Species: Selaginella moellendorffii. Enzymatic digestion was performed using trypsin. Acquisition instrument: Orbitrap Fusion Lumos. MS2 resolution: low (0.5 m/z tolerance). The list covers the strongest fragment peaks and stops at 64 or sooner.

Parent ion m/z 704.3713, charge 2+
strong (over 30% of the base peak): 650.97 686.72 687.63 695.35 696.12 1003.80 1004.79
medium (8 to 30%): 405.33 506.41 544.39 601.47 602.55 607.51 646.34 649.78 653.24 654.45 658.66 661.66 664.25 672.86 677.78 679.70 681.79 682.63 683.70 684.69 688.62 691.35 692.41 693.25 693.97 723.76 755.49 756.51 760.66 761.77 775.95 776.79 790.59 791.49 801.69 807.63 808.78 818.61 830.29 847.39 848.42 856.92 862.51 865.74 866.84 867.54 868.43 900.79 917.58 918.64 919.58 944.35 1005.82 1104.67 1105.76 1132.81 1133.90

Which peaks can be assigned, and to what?
y4 506.41, y5 +T 607.51, y7 +SL 807.63, y9 +PV 1003.80, y10 +E 1132.81, b3 +M(+15.99)QE 405.33, b5 +PV 601.47, y7-NH3 790.59, precursor-H2O²⁺ 695.35, y9 M+1 1004.79, y10 M+1 1133.90

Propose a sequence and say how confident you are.
* M(+15.99)QEPVSLTFALR (fairly high)

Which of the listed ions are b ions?
b3 and b5.